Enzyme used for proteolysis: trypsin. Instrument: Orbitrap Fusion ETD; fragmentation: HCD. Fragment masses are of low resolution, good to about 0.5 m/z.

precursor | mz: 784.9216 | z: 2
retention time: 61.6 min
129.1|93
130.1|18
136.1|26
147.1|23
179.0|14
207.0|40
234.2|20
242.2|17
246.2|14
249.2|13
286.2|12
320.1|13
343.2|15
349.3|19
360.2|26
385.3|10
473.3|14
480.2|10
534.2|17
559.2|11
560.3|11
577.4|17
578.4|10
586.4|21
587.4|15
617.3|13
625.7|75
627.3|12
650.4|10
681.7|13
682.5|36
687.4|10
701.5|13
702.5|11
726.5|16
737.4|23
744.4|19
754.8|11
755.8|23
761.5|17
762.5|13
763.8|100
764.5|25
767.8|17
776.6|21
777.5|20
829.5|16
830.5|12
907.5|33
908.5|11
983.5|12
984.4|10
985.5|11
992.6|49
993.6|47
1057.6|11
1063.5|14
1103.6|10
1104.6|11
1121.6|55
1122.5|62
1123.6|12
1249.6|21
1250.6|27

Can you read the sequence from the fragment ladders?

The precursor m/z of 784.9216 at charge 2+ translates to a neutral mass of 1567.829 Da.

With water plus a proton (19.018) as the starting point, the y ladder from the C-terminus reads:
y1 147.1: +128.1 = K/Q
y2 246.2: +99.1 = V
y3 360.2: +114.0 = N
y4 473.3: +113.1 = L/I
y5 586.4: +113.1 = L/I
y6 701.5: +115.1 = D
y7 829.5: +128.0 = K/Q
y8 992.6: +163.1 = Y
y9 1121.6: +129.0 = E
y10 1249.6: +128.0 = K/Q
MH+ - last y ion: 319.2 = a gap that may be R + Y (this step gives no order)

The b series is read from the N-terminus and starts from a proton (1.007):
b? 207.0: +206.0 = residues left unassigned
b? 320.1: +113.1 = L/I
b? 577.4: +257.3 = a gap that may be A + W, or C(+57.02) + P, or E + K/Q, or R + T (this step gives no order)
b? 983.5: +406.1 = residues left unassigned

What the steps support is {206.0}L(K/Q)EY(K/Q)DLLNV(K/Q); they leave the rest open. Mass does not tell L from I, so L stands for either.

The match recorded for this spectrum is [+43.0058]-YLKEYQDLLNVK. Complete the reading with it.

206.0 = [+43.0058]-Y (calculated 206.069)
The whole peptide comes to 1567.825 Da, against 1567.829 measured.

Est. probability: 90%
Peak identities:
* 129.1 = y1-H2O
* 136.1 = Y immonium
* 147.1 = y1
* 179.0 = a1
* 207.0 = b1
* 246.2 = y2
* 320.1 = b2
* 343.2 = y3-NH3
* 360.2 = y3
* 473.3 = y4
* 559.2 = b4-H2O
* 560.3 = b4-NH3
* 577.4 = b4
* 586.4 = y5
* 625.7 = y10²⁺
* 701.5 = y6
* 829.5 = y7
* 983.5 = b7
* 992.6 = y8
* 1103.6 = y9-H2O
* 1104.6 = y9-NH3
* 1121.6 = y9
* 1249.6 = y10